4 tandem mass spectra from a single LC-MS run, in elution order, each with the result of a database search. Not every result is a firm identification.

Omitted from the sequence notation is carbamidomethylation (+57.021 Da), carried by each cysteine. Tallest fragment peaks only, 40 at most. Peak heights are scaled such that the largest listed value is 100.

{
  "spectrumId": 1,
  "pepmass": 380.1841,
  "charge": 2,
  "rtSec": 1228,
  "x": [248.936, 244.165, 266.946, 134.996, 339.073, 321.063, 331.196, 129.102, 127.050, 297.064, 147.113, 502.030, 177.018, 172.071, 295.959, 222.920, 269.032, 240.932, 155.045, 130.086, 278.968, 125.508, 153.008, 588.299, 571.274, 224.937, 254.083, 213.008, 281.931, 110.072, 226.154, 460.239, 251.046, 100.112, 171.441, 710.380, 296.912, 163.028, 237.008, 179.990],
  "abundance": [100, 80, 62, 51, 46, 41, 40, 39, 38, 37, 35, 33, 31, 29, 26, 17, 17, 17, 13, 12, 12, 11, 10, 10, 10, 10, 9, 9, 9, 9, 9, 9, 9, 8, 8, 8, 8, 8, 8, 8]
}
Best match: GNQESPK
Confidence in the match: high
Annotation: {"y1": 147.11, "y2": 244.17, "y3": 331.20, "y4": 460.24, "y5": 588.30, "b2": 172.07, "y1-H2O": 129.10, "y1-NH3": 130.09, "y2-H2O": 226.15, "y5-NH3": 571.27, "b2-NH3": 155.05}

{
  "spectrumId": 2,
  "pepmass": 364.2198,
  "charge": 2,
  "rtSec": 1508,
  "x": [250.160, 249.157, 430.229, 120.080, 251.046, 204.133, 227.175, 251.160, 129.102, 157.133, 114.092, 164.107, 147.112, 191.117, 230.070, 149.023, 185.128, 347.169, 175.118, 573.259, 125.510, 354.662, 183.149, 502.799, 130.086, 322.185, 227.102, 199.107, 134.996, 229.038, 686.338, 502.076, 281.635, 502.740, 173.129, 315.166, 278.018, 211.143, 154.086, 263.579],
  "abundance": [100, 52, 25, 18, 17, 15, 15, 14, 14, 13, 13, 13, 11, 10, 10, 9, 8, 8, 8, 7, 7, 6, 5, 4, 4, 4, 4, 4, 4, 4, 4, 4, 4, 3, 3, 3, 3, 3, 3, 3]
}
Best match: LAIPEGK
Confidence in the match: medium
Annotation: {"y1": 147.11, "y2": 204.13, "y4": 430.23, "b2": 185.13, "y1-H2O": 129.10, "y1-NH3": 130.09, "y3-H2O": 315.17, "a2": 157.13}

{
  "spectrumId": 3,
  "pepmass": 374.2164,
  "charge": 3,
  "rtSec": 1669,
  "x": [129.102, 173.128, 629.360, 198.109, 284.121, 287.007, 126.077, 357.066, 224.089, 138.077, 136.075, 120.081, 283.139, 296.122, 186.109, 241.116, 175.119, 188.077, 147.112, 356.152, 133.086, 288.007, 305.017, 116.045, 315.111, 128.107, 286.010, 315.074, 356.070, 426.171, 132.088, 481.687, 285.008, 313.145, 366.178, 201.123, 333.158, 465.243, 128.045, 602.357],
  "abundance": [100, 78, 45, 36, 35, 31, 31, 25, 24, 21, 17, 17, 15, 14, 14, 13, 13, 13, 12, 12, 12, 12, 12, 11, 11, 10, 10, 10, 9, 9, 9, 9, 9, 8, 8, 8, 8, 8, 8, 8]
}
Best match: KYNLQEVVK
Confidence in the match: fairly high
Annotation: {"y1": 147.11, "y3^2": 173.13, "y5": 602.36, "y1-H2O": 129.10, "imm. Y": 136.08}

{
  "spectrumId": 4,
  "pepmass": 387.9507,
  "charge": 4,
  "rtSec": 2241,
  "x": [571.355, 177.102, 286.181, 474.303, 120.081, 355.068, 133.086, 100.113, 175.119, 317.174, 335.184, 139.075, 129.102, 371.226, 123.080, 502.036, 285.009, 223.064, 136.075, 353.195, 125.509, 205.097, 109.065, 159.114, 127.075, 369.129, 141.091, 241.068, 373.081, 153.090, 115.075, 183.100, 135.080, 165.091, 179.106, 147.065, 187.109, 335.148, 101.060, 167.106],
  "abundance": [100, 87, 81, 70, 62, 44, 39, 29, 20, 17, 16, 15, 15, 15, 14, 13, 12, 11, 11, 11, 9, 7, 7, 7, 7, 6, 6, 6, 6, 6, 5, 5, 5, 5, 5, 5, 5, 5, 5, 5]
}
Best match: no peptide assigned

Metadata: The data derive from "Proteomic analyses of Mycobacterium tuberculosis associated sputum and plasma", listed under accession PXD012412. Organisms in this study: Mycobacterium tuberculosis and Homo sapiens. Proteomic survey of sputum and blood plasma from people with active tuberculosis, latent tuberculosis and healthy individuals, aiming to find biomarkers that distinguish infection outcomes. Experimental condition: material: blood plasma; extract: FASP tryptic digest. The digestion used trypsin. Which instrument and fragmentation? Q Exactive and HCD.